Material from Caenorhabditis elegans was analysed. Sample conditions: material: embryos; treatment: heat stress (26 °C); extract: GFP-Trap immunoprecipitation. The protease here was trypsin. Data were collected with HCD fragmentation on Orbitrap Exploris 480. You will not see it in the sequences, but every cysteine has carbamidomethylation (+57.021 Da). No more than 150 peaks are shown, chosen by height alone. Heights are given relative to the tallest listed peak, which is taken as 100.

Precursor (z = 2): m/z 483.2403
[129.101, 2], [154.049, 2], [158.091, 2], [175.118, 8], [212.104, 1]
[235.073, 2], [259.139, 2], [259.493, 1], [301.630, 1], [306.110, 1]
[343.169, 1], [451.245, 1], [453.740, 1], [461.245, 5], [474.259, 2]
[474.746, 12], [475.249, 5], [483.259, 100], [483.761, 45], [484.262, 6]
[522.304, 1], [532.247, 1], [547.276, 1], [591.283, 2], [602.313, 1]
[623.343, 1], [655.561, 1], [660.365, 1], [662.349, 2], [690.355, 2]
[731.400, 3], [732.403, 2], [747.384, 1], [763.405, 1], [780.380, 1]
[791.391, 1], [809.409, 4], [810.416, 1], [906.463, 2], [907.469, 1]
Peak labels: 175.12 y1; 547.28 y5; 660.37 y6; 731.40 y7; 235.07 b2; 306.11 b3; 158.09 y1-NH3; 732.40 y7 13C
Top hit: SM[Oxidation]ALEATAR
Confidence: 99%
Modified residues: oxidation on M2
Elemental formula: C38H68N12O15S
Mass error: +1.3 ppm
Share of listed intensity explained: 9%
Cleavages seen: 4 of 8
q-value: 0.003
Source protein: Thymidine kinase (thk-1, G5EEZ5)
Protein positions: 260-268
Protein's organism: Caenorhabditis elegans
Residues the ladder does not order: S1-M2, E5-A8